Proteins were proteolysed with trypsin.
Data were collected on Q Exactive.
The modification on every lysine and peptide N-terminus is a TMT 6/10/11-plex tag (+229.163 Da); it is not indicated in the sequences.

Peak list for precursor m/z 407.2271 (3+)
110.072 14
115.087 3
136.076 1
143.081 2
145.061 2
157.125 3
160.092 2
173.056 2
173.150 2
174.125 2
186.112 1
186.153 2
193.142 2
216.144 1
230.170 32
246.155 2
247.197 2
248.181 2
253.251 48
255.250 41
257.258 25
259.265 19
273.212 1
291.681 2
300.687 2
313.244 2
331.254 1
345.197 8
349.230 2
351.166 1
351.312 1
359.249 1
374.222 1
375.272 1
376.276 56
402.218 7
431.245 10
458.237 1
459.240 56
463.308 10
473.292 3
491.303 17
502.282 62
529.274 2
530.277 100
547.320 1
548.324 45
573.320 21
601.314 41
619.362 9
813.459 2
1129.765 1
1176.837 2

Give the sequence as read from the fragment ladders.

The uncharged mass of the precursor at m/z 407.2271 (3+) is 1218.659 Da.

The y ladder begins at 19.018 (water plus a proton) and is read from the C-terminus:
y1 376.276: +357.258 = K(+229.16)
y2 491.303: +115.027 = D
y3 548.324: +57.021 = G
y4 619.362: +71.038 = A
The gap from the last y ion to the whole peptide (MH+) is 600.30, which corresponds to a gap (residues unknown)

From the N-terminus, the b series, with one proton (1.007) as its origin:
b1 345.197: +344.190 = D with the terminal +229.16
b2 402.218: +57.021 = G
b3 459.240: +57.022 = G
b4 530.277: +71.037 = A
b5 601.314: +71.037 = A

The matched peptide is DGGAAAGDK, calculated mass 1218.661 Da.

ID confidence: secure, 99%
Annotated peaks: 115.087: int(AA-CO), 143.081: int(AA), 145.061: int(GD-CO), 173.056: int(GD), 230.170: intact tag, 246.155: y2(2+), 345.197: b1, 359.249: y1-NH3, 374.222: a2, 376.276: y1, 402.218: b2, 431.245: a3, 459.240: b3, 473.292: y2-H2O, 491.303: y2, 502.282: a4, 530.277: b4, 548.324: y3, 573.320: a5, 601.314: b5, 619.362: y4